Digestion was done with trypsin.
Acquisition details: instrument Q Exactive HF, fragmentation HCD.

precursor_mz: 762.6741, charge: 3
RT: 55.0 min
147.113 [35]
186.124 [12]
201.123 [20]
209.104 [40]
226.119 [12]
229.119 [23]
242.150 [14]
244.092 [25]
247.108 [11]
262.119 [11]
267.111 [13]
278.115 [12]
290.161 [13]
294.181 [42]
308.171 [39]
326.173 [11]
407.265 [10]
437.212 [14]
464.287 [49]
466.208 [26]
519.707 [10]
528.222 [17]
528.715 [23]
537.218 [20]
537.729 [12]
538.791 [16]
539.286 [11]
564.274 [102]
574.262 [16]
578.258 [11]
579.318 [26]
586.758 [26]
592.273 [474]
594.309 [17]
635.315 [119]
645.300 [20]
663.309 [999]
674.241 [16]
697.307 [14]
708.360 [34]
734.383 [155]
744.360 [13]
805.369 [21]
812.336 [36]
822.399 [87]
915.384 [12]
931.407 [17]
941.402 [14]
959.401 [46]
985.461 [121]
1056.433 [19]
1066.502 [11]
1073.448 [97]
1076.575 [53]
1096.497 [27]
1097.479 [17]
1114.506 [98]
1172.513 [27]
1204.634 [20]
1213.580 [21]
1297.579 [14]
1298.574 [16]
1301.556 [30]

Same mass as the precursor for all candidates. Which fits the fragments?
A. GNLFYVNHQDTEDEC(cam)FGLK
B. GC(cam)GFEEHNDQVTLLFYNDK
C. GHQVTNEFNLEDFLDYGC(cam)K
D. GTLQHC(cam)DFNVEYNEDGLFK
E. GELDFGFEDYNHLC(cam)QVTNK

Answer: D, GTLQHC(cam)DFNVEYNEDGLFK.

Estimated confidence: firm
Fragment ions:
985.46	y8
1114.51	y9
1073.45	b9
822.40	y7
464.29	y4
959.40	b8
294.18	y2
812.34	b7
147.11	y1
708.36	y6
1301.56	b11
1096.50	y9-H2O
1172.51	b10
579.32	y5
586.76	b10++
528.72	b9-NH3++
1213.58	y10
805.37	y7-NH3
1097.48	y9-NH3
931.41	a8
528.22	b9-H2O++
697.31	b6
941.40	b8-H2O
290.16	y5++
407.27	y3